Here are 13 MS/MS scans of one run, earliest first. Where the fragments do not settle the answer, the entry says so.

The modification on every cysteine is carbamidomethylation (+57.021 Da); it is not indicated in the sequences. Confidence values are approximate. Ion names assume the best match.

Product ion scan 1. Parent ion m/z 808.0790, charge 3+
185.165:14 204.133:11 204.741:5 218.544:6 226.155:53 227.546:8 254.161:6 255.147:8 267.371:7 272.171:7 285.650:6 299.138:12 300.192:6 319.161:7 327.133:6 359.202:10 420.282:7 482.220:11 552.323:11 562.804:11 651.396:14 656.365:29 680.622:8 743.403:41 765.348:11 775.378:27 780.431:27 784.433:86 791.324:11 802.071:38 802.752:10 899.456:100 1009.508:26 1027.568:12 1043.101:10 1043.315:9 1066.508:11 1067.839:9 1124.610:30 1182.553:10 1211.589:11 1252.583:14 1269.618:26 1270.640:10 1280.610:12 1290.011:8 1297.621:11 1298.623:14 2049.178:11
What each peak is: 272.171 [y2 +PR] | 359.202 [y3 +S] | 656.365 [y6 +PTV] | 784.433 [y8 +GA] | 899.456 [y9 +N(deam)] | 1027.568 [y10 +K] | 1124.610 [y11 +P] | 562.804 [y11 2+] | 254.161 [b2 +RP] | 552.323 [b5 +VQA] | 651.396 [b6 +V] | 780.431 [b7 +E] | 1009.508 [b9 +ND] | 1066.508 [b10 +G] | 1297.621 [b13 +SGS] | 255.147 [y2-NH3] | 1280.610 [b13-NH3] | 1269.618 [a13] | 802.071 [prec-NH3 3+] | 226.155 [internal PK] | 1298.623 [b13 isotope]
Candidate peptides:
  RPVQAVENDGSGSPKN(deam)GAPTVSPR selected as M+1 [0.90]
Mods: deamidation on N16 | Formula: C100H165N33O37 | Protein match: Uncharacterized protein (LMXM_31_0140, E9B2D4) | Protein positions: 171-194 | Taxon: Leishmania mexicana

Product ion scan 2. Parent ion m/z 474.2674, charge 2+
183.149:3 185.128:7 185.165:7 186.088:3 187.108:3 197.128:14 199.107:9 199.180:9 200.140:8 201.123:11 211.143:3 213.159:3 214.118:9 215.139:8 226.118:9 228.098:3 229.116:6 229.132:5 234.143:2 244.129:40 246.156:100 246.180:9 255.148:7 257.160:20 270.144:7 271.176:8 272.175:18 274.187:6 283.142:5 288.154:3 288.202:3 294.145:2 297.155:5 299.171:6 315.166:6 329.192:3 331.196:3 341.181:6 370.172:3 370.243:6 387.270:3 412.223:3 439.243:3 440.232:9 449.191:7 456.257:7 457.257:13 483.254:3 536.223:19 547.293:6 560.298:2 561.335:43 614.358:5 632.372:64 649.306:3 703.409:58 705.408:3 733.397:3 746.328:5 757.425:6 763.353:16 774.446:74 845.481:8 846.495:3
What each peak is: 274.187 [y2 +VR] | 387.270 [y3 +L] | 561.335 [y5 +SS] | 632.372 [y6 +A] | 703.409 [y7 +A] | 774.446 [y8 +A] | 845.481 [y9 +A] | 244.129 [b3 +TAA] | 315.166 [b4 +A] | 257.160 [y2-NH3] | 370.243 [y3-NH3] | 614.358 [y6-H2O] | 757.425 [y8-NH3] | 226.118 [b3-H2O] | 297.155 [b4-H2O] | 185.165 [internal LV-CO] | 201.123 [internal SL] | 213.159 [internal LV] | 214.118 [internal AAA] | 270.144 [internal SSL-H2O] | 288.154 [internal SSL]
Candidate peptides:
  TAAAASSLVR selected as M+1 [0.90]
Mods: none | Formula: C39H71N13O14 | Protein match: Uncharacterized protein (LMXM_34_0670, E9B5U7) | Protein positions: 982-991 | Taxon: Leishmania mexicana

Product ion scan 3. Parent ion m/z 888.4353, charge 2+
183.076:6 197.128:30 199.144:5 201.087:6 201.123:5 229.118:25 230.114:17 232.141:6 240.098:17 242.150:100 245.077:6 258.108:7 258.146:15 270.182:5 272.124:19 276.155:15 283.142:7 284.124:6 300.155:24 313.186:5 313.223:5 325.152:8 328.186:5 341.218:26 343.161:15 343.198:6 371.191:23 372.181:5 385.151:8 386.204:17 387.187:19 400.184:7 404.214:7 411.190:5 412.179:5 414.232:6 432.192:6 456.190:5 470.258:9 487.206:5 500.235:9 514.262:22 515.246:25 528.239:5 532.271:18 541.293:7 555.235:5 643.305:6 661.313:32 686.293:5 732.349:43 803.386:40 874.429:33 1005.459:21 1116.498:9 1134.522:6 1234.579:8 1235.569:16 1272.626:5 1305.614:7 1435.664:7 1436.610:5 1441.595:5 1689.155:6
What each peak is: 276.155 [y2 +EK] | 404.214 [y3 +Q] | 532.271 [y4 +Q] | 661.313 [y5 +E] | 732.349 [y6 +A] | 803.386 [y7 +A] | 874.429 [y8 +A] | 1005.459 [y9 +M] | 1234.579 [y11 +TQ] | 1305.614 [y12 +A] | 242.150 [b3 +AAV] | 341.218 [b4 +V] | 470.258 [b5 +E] | 541.293 [b6 +A] | 258.146 [y2-H2O] | 386.204 [y3-H2O] | 387.187 [y3-NH3] | 514.262 [y4-H2O] | 515.246 [y4-NH3] | 643.305 [y5-H2O] | 1116.498 [y10-NH3] | 313.223 [a4] | 183.076 [internal EA-H2O] | 199.144 [internal VV] | 201.087 [internal EA] | 201.123 [internal VE-CO] | 229.118 [internal VE] | 230.114 [internal TQ] | 240.098 [internal EQ-H2O] | 258.108 [internal EQ] | 270.182 [internal AVV] | 272.124 [internal AAE] | 300.155 [internal VEA] | 328.186 [internal VVE] | 343.161 [internal AAAE] | 400.184 [internal AAEQ] | 432.192 [internal ATQM]
Candidate peptides:
  AAVVEATQMAAAEQQEK selected as M+1 [0.99]
Mods: none | Formula: C73H123N21O28S | Protein match: Uncharacterized protein (LMXM_13_1600, E9API4) | Protein positions: 203-219 | Taxon: Leishmania mexicana

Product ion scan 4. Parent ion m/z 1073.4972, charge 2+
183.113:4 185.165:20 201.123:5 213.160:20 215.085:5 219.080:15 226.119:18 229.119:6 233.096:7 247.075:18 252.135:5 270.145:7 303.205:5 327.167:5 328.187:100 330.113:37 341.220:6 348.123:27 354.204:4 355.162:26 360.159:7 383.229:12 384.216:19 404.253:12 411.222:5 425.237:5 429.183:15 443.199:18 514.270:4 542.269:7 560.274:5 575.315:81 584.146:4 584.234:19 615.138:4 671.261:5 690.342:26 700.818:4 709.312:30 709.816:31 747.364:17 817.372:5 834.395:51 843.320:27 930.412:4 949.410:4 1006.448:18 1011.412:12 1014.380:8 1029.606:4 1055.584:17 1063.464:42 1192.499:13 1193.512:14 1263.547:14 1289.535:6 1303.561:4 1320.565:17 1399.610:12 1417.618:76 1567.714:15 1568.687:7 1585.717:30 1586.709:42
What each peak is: 303.205 [y3 +GVK] | 404.253 [y4 +T] | 575.315 [y6 +GN] | 690.342 [y7 +N(deam)] | 747.364 [y8 +G] | 834.395 [y9 +S] | 1006.448 [y11 +GD] | 1063.464 [y12 +G] | 1192.499 [y13 +E] | 1263.547 [y14 +A] | 1320.565 [y15 +G] | 1417.618 [y16 +P] | 709.312 [y16 2+] | 1585.717 [y18 +PA] | 213.160 [b2 +VL] | 328.187 [b3 +D] | 560.274 [b5 +MT] | 817.372 [y9-NH3] | 1399.610 [y16-H2O] | 1568.687 [y18-NH3] | 542.269 [b5-H2O] | 185.165 [a2] | 201.123 [internal LD-CO] | 215.085 [internal MT-H2O] | 219.080 [internal DM-CO] | 226.119 [internal APG] | 229.119 [internal LD] | 233.096 [internal MT] | 247.075 [internal DM] | 252.135 [internal TPA-H2O] | 270.145 [internal TPA] | 330.113 [internal DMT-H2O] | 348.123 [internal DMT] | 355.162 [internal PGAE] | 360.159 [internal LDM] | 709.816 [y16 2+ isotope] | 1193.512 [y13 isotope] | 1586.709 [y18 isotope]
Candidate peptides:
  VLDMTPAPGAEGGDSGN(deam)GNTGVK selected as M+1 [0.70]

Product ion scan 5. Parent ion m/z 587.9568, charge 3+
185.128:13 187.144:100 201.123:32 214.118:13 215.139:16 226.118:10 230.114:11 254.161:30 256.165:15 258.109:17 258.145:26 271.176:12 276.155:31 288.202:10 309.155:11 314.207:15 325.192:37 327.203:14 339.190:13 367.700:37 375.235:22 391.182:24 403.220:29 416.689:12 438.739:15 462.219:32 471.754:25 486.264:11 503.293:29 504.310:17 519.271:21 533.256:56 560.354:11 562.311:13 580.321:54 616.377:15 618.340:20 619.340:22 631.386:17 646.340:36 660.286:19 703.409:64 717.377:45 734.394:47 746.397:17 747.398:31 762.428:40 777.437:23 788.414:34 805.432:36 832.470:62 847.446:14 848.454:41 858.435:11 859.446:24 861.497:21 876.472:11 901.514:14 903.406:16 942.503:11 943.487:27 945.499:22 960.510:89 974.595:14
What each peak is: 276.155 [y2 +EK] | 391.182 [y3 +D] | 462.219 [y4 +A] | 533.256 [y5 +A] | 646.340 [y6 +L] | 717.377 [y7 +A] | 788.414 [y8 +A] | 859.446 [y9 +A] | 254.161 [b2 +RP] | 416.689 [b8 2+] | 903.406 [b9 +A] | 258.145 [y2-H2O] | 580.321 [b6-H3PO4] | 660.286 [b6-H2O] | 339.190 [b7-H3PO4 2+] | 734.394 [b8-H3PO4] | 367.700 [b8-H3PO4 2+] | 805.432 [b9-H3PO4] | 403.220 [b9-H3PO4 2+] | 876.472 [b10-H3PO4] | 438.739 [b10-H3PO4 2+] | 214.118 [internal AAA] | 226.118 [internal PGA] | 256.165 [internal AAL] | 258.109 [internal AAD] | 327.203 [internal AAAL]
Candidate peptides:
  RPSGLS(ph)PGAAAALAADEK [0.70]
  RPS(ph)GLSPGAAAALAADEK [0.15]
Protein match: Uncharacterized protein (LMXM_31_0360, E9B2F7) | Protein positions: 341-358 | Taxon: Leishmania mexicana

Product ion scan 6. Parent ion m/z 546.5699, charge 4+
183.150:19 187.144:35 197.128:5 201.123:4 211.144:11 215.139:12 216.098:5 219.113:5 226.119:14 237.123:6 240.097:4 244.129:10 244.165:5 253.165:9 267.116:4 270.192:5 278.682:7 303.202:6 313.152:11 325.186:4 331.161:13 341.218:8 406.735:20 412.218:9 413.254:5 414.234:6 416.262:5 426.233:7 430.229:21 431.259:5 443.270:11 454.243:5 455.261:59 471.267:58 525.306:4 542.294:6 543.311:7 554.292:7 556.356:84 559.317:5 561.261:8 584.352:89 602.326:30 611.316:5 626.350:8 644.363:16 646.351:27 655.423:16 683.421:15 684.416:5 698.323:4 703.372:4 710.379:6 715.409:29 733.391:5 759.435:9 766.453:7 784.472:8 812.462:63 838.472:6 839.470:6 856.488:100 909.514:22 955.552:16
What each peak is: 303.202 [y3 +GVK] | 431.259 [y4 +Q] | 559.317 [y5 +Q] | 646.351 [y6 +S] | 759.435 [y7 +L] | 856.488 [y8 +P] | 955.552 [y9 +V] | 270.192 [b2 +LR] | 471.267 [b4 +SN] | 584.352 [b5 +L] | 683.421 [b6 +V] | 784.472 [b7 +T] | 414.234 [y4-NH3] | 542.294 [y5-NH3] | 838.472 [y8-H2O] | 839.470 [y8-NH3] | 253.165 [b2-NH3] | 454.243 [b4-NH3] | 766.453 [b7-H2O] | 443.270 [a4] | 556.356 [a5] | 655.423 [a6] | 183.150 [internal PL-CO] | 187.144 [internal TL-CO] | 197.128 [internal VP] | 201.123 [internal VT] | 211.144 [internal PL] | 215.139 [internal TL] | 216.098 [internal SQ] | 244.129 [internal DK] | 313.152 [internal SDK-H2O] | 331.161 [internal SDK] | 426.233 [internal PLSQ] | 430.229 [internal SDKV] | 554.292 [internal PLSQQ] | 611.316 [internal PLSQQG]
Candidate peptides:
  LRSNLVTLSDKVPLSQQGVK selected as M+1 [0.99]
Mods: none | Formula: C95H168N28O30 | Protein match: 3-oxo-5-alpha-steroid 4-dehydrogenase (LMXM_25_1770, E9AXQ9) | Protein positions: 60-79 | Taxon: Leishmania mexicana

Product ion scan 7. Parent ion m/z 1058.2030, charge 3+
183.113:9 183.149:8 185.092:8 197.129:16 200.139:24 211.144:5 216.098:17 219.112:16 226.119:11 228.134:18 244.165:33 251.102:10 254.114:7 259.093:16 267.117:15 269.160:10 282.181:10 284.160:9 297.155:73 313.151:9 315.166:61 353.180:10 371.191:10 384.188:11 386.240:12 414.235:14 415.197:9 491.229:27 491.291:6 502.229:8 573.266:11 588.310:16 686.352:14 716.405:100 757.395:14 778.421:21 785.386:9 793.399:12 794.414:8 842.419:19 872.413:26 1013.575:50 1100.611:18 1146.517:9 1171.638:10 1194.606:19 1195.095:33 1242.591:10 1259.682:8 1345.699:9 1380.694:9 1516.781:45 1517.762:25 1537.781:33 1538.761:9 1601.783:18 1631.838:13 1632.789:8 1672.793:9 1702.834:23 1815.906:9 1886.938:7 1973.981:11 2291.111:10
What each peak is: 491.291 [y4] | 716.405 [y6 +PQ] | 1013.575 [y9 +PSI] | 1100.611 [y10 +S] | 1171.638 [y11 +A] | 1345.699 [y13 +SS] | 1516.781 [y15 +GN] | 1702.834 [y17 +AD] | 1815.906 [y18 +I] | 1886.938 [y19 +A] | 1973.981 [y20 +S] | 2291.111 [y23 +PGY] | 1194.606 [y24 2+ +P] | 315.166 [b3 +VSQ] | 414.235 [b4 +V] | 297.155 [b3-H2O] | 386.240 [a4] | 183.149 [internal IP-CO] | 185.092 [internal SP] | 197.129 [internal VP] | 200.139 [internal QV-CO] | 211.144 [internal IP] | 216.098 [internal SQ] | 226.119 [internal PQ] | 228.134 [internal QV] | 251.102 [internal YS] | 284.160 [internal PVS] | 371.191 [internal PVSS] | 415.197 [internal PPGY] | 502.229 [internal PPGYS] | 573.266 [internal PPGYSA]
Candidate peptides:
  VSQVPVSSPPGYSAIADGNSSASPSIPQTSRK selected as M+1 [0.90]
Mods: none | Formula: C135H219N39O49 | Protein match: Uncharacterized protein (LMXM_31_3150, E9B398) | Protein positions: 1505-1536 | Taxon: Leishmania mexicana

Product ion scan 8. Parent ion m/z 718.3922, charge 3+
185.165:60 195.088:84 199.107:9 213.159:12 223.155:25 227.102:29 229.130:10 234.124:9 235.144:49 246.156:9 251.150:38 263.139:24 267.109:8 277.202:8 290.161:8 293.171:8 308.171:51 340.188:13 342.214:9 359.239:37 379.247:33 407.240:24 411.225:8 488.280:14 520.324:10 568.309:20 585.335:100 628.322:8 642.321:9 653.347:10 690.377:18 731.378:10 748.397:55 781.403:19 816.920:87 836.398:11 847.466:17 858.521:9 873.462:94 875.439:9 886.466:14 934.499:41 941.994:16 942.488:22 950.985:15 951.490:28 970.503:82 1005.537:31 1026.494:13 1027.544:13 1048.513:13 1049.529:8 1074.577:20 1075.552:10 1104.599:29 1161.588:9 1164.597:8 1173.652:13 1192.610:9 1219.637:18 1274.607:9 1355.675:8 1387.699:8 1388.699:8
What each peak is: 246.156 [y2 +AR] | 359.239 [y3 +I] | 488.280 [y4 +E] | 585.335 [y5 +P] | 293.171 [y5 2+] | 748.397 [y6 +Y] | 847.466 [y7 +V] | 934.499 [y8 +S] | 1005.537 [y9 +A] | 1104.599 [y10 +V] | 1219.637 [y11 +D] | 781.403 [y14 2+ +EGR] | 816.920 [y15 2+ +A] | 873.462 [y16 2+ +L] | 941.994 [y17 2+ +H] | 970.503 [y18 2+ +G] | 213.159 [b2 +VI] | 407.240 [b4 +GH] | 520.324 [b5 +L] | 653.347 [b13 2+] | 229.130 [y2-NH3] | 342.214 [y3-NH3] | 568.309 [y5-NH3] | 731.378 [y6-NH3] | 185.165 [a2] | 379.247 [a4] | 195.088 [internal GH] | 199.107 [internal PE-CO] | 223.155 [internal HL-CO] | 227.102 [internal PE] | 235.144 [internal VY-CO] | 251.150 [internal HL] | 263.139 [internal VY] | 308.171 [internal IGH] | 340.188 [internal PEI] | 411.225 [internal PEIA] | 942.488 [y17 2+ isotope]
Candidate peptides:
  VIGHLAEGRDVASVYPEIAR selected as M+1 [0.99]
Mods: none | Formula: C95H154N28O29 | Protein match: very-long-chain (3R)-3-hydroxyacyl-CoA dehydratase (LMXM_05_0280, E9AKD3) | Protein positions: 26-45 | Taxon: Leishmania mexicana

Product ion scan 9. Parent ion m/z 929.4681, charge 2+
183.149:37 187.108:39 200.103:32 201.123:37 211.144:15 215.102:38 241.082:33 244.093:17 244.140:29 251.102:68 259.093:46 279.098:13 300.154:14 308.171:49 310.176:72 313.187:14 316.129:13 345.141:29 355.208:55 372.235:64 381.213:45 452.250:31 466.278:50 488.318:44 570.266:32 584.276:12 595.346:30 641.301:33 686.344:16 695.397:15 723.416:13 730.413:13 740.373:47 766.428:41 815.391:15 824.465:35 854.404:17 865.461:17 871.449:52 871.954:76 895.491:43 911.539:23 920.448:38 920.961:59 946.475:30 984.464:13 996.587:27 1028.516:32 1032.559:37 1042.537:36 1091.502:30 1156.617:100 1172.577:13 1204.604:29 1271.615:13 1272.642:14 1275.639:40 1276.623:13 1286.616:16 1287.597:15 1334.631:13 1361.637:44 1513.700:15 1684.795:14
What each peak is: 695.397 [y6] | 766.428 [y7 +A] | 1042.537 [y9 +FE] | 1286.616 [y11 +DE] | 871.449 [y15 2+] | 215.102 [b2 +DV] | 686.344 [b6] | 815.391 [b7 +E] | 1091.502 [b9 +FE] | 1361.637 [b12 +AAQ] | 310.176 [b3-H2O] | 187.108 [a2] | 920.448 [prec-NH3 2+] | 871.954 [y15 2+ isotope]
Candidate peptides:
  DVLSRDEFEAAQHLAR selected as M+1 [0.99]
Mods: none | Formula: C79H125N25O27 | Protein match: Cilia- and flagella-associated protein 299 (LMXM_09_0780, E9AMS9) | Protein positions: 70-85 | Taxon: Leishmania mexicana

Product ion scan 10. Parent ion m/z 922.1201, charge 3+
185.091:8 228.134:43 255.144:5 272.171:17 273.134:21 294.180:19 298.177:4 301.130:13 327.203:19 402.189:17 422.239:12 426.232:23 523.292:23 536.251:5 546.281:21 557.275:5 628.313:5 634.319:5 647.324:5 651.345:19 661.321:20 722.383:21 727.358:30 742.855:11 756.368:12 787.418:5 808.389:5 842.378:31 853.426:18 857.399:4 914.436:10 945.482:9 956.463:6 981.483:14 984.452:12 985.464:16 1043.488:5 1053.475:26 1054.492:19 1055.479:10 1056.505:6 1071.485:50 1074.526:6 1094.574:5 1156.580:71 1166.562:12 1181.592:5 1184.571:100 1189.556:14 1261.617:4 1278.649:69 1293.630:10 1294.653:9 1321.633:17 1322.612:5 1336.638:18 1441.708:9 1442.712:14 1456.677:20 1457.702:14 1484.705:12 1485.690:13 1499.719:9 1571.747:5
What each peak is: 294.180 [y2 +FK] | 422.239 [y4 +GA] | 523.292 [y5 +T] | 651.345 [y6 +Q] | 722.383 [y7 +A] | 853.426 [y8 +M] | 981.483 [y9 +Q] | 1094.574 [y10 +I] | 1181.592 [y11 +S] | 1278.649 [y12 +P] | 1441.708 [y13 +Y] | 402.189 [b3 +MNR] | 727.358 [b6 +PLD] | 842.378 [b7 +D] | 984.452 [b9 +AA] | 1071.485 [b10 +S] | 536.251 [b10 2+] | 1184.571 [b11 +L] | 1321.633 [b12 +H] | 661.321 [b12 2+] | 1484.705 [b13 +Y] | 742.855 [b13 2+] | 1056.505 [b19 2+] | 634.319 [y6-NH3] | 1261.617 [y12-NH3] | 1053.475 [b10-H2O] | 1166.562 [b11-H2O] | 956.463 [a9] | 1043.488 [a10] | 1156.580 [a11] | 1293.630 [a12] | 185.091 [internal PS] | 273.134 [internal HY-CO] | 298.177 [internal PSI] | 301.130 [internal HY] | 426.232 [internal PSIQ] | 557.275 [internal PSIQM] | 628.313 [internal PSIQMA] | 985.464 [b9 isotope] | 1442.712 [y13 isotope]
Candidate peptides:
  MNRPLDDAASLHYPSIQMAQTGAFK selected as M+2 [0.99]
Mods: none | Formula: C120H188N34O37S2 | Protein match: MORN repeat-containing protein (LMXM_03_0970, E9AJY1) | Protein positions: 276-300 | Taxon: Leishmania mexicana

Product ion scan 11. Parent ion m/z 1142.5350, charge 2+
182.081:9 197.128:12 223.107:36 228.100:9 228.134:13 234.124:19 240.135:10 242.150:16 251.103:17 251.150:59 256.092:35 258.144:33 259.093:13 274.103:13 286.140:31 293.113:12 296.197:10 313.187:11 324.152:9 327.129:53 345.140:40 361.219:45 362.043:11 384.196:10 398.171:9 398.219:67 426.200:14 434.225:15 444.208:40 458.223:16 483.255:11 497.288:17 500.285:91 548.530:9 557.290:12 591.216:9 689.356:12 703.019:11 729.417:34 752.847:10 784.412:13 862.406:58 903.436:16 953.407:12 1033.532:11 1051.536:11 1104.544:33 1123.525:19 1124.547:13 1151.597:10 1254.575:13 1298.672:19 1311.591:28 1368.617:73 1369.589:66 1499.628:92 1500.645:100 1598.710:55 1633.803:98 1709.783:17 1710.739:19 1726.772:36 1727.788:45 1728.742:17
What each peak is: 500.285 [y4] | 903.436 [y8] | 1123.525 [y10 +GY] | 1254.575 [y11 +M] | 1311.591 [y12 +G] | 1368.617 [y13 +G] | 1499.628 [y14 +M] | 1598.710 [y15 +V] | 1726.772 [y16 +Q] | 286.140 [b3 +VAD] | 444.208 [b5 +SA] | 557.290 [b6 +I] | 784.412 [b8 +QV] | 483.255 [y4-NH3] | 426.200 [b5-H2O] | 258.144 [a3] | 256.092 [internal ADS-H2O] | 274.103 [internal ADS] | 313.187 [internal AIQ] | 345.140 [internal ADSA] | 1727.788 [y16 isotope]
Candidate peptides:
  VADSAIQVMGGMGYSQGMPVER selected as M+1 [0.99]
Mods: none | Formula: C95H155N27O32S3 | Protein match: Isobutyryl-CoA dehydrogenase, mitochondrial (LMXM_27_0930, E9AYZ5) | Protein positions: 358-379 | Taxon: Leishmania mexicana

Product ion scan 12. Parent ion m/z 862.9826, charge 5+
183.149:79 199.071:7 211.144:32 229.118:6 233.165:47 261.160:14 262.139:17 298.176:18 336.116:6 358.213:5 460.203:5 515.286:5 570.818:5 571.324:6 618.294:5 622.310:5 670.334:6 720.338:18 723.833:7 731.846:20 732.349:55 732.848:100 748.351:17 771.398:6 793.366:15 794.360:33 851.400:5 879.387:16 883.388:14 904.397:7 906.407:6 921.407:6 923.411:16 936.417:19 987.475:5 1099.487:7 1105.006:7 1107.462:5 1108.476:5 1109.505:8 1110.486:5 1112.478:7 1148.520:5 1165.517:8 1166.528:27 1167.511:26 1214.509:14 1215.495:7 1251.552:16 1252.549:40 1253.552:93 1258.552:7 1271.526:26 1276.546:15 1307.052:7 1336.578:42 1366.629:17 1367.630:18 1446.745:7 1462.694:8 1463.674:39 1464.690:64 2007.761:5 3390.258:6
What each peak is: 720.338 [y5] | 883.388 [y6 +Y] | 1336.578 [y11] | 904.397 [y23 3+] | 748.351 [b5] | 879.387 [b6 +M] | 936.417 [b7 +G] | 1099.487 [b8 +Y] | 1214.509 [b9 +D] | 1271.526 [b10 +G] | 1251.552 [b21 2+] | 460.203 [b7-NH3 2+] | 851.400 [a6]
Candidate peptides:
  QRYNWMGYDGIESVECDTALLRSDN(deam)GPANNYNYMHR [0.70]
  QRYNWMGYDGIESVECDTALLRSDNGPANNYNYMHR selected as M+1 [0.15]
Protein match: Uncharacterized protein (LMXM_19_1160, E9AS67) | Protein positions: 8-43 | Taxon: Leishmania mexicana

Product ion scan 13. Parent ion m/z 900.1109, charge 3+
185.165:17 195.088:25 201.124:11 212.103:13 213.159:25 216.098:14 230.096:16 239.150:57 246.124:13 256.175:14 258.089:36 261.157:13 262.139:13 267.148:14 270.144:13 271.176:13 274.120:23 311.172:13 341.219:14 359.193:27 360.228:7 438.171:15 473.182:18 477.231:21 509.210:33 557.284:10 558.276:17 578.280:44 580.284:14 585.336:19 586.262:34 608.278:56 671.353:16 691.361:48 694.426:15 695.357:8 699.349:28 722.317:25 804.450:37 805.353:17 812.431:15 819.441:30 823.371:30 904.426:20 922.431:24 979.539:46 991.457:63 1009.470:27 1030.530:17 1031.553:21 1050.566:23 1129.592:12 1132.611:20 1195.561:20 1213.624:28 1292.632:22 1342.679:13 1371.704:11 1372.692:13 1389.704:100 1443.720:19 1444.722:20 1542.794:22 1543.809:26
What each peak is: 262.139 [y2 +DK] | 477.231 [y5 +GSA] | 578.280 [y6 +T] | 691.361 [y7 +L] | 804.450 [y8 +L] | 1031.553 [y10 +NL] | 1132.611 [y11 +T] | 1292.632 [y12 +C] | 1389.704 [y13 +P] | 695.357 [y13 2+] | 195.088 [b2 +GH] | 438.171 [b4 +QD] | 509.210 [b5 +A] | 608.278 [b6 +V] | 722.317 [b7 +N] | 823.371 [b8 +T] | 922.431 [b9 +V] | 1009.470 [b10 +S] | 1195.561 [b11 +W] | 1371.704 [y13-H2O] | 1372.692 [y13-NH3] | 805.353 [b8-H2O] | 904.426 [b9-H2O] | 991.457 [b10-H2O] | 580.284 [a6] | 201.124 [internal TV] | 216.098 [internal NT] | 230.096 [internal PC-CO] | 246.124 [internal SW-CO] | 258.089 [internal PC] | 274.120 [internal SW] | 341.219 [internal NLL] | 359.193 [internal LTGS] | 473.182 [internal PCTN] | 586.262 [internal PCTNL] | 699.349 [internal PCTNLL]
Candidate peptides:
  GHQDAVNTVSWLPCTNLLLTGSADK selected as M+1 [0.99]
Mods: only the fixed ones | Formula: C116H185N33O39S | Protein match: Uncharacterized protein (LMXM_18_0470, E9ARI4) | Protein positions: 467-491 | Taxon: Leishmania mexicana

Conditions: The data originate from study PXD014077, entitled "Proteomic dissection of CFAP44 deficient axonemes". Origin (species): Leishmania mexicana MHOM/GT/2001/U1103. Sample conditions: strain: MHOM/GT/2001/U1103 Cas9 T7; material: flagellar skeletons (axonemes) of promastigotes; genotype: parental (Cas9 T7); extract: detergent- and salt-insoluble flagellar skeleton fraction. The peptides result from digestion with trypsin. For these measurements the instrument was Q Exactive and fragmentation was done by HCD.